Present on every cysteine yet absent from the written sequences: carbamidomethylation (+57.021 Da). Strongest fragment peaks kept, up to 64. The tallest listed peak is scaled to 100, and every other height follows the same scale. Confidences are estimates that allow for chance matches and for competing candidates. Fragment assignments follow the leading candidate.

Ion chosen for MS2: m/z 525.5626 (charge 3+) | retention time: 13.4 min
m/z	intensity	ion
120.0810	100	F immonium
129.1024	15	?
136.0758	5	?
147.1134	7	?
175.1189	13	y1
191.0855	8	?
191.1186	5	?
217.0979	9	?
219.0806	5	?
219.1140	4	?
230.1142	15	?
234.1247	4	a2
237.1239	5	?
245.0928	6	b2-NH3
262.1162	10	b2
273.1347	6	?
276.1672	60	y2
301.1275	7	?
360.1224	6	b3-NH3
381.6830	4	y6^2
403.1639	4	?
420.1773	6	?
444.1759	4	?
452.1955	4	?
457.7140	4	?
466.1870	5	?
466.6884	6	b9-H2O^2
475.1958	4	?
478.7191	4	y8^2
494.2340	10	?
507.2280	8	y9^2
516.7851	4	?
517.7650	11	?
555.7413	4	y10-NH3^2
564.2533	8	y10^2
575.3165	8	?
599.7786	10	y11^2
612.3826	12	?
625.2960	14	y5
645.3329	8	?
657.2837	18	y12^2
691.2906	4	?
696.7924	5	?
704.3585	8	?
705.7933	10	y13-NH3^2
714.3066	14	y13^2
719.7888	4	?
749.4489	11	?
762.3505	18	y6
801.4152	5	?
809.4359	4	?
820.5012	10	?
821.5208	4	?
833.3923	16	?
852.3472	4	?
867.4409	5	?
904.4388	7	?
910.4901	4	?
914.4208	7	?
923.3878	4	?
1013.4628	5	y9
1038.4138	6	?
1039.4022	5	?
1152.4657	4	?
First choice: FNDANGGHHSFDTR
Certainty: 99%
Molecular formula: C66H91N23O23 | Share of listed intensity explained: 52% | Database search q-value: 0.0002 | Neutral mass: 1573.666 Da | Stretches of unproven order: G7-H8, S10-D12

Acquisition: Peptides were produced with trypsin as the protease. Instrument and fragmentation method: LTQ Orbitrap Elite, HCD.